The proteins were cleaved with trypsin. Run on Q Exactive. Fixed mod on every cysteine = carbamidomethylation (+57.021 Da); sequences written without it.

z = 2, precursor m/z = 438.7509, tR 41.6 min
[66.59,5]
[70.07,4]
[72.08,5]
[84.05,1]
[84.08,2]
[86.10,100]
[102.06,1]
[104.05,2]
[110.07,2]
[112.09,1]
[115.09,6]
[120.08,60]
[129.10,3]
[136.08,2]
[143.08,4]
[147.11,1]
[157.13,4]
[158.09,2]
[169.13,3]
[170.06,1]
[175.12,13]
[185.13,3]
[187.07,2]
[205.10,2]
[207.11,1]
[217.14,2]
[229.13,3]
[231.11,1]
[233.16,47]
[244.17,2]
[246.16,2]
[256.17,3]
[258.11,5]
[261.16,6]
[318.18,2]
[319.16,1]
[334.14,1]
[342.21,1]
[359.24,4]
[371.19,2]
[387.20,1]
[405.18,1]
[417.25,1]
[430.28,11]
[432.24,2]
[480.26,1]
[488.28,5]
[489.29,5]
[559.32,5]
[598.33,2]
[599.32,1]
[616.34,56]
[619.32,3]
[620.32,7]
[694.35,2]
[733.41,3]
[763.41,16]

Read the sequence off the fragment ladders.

For the precursor at m/z 438.7509 in charge state 2+, the neutral mass is 875.487 Da.

Start at 19.018 (water plus a proton) and follow the y series from the C-terminus:
y1 175.12: +156.10 = R
y2 246.16: +71.04 = A
y3 359.24: +113.08 = L/I
y4 430.28: +71.04 = A
y5 559.32: +129.04 = E
y6 616.34: +57.02 = G
y7 763.41: +147.07 = F
Delta mass, final y ion to intact peptide (MH+): 113.08 = L/I

The b series goes from the N-terminus, and its starting value is a proton (1.007):
b2 261.16: +260.15 = a gap that could be F + L/I
b3 318.18: +57.02 = G

We match the spectrum to LFGEAIAR, calculated mass 875.487 Da. Note that the steps do not separate L from I.

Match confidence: 99%
Assignments: imm. E-H2O at 84.05 | imm. L/I at 86.10 | imm. E at 102.06 | imm. R-NH3 at 112.09 | imm. F at 120.08 | internal-AI-CO at 157.13 | y1-NH3 at 158.09 | y1 at 175.12 | internal-AI at 185.13 | internal-GE at 187.07 | internal-FG at 205.10 | y2-NH3 at 229.13 | a2 at 233.16 | y2 at 246.16 | internal-AIA at 256.17 | internal-GEA at 258.11 | b2 at 261.16 | b3 at 318.18 | internal-FGE at 334.14 | y3-NH3 at 342.21 | y3 at 359.24 | internal-GEAI at 371.19 | internal-FGEA at 405.18 | y4 at 430.28 | y5 at 559.32 | y6-H2O at 598.33 | y6-NH3 at 599.32 | y6 at 616.34 | y7 at 763.41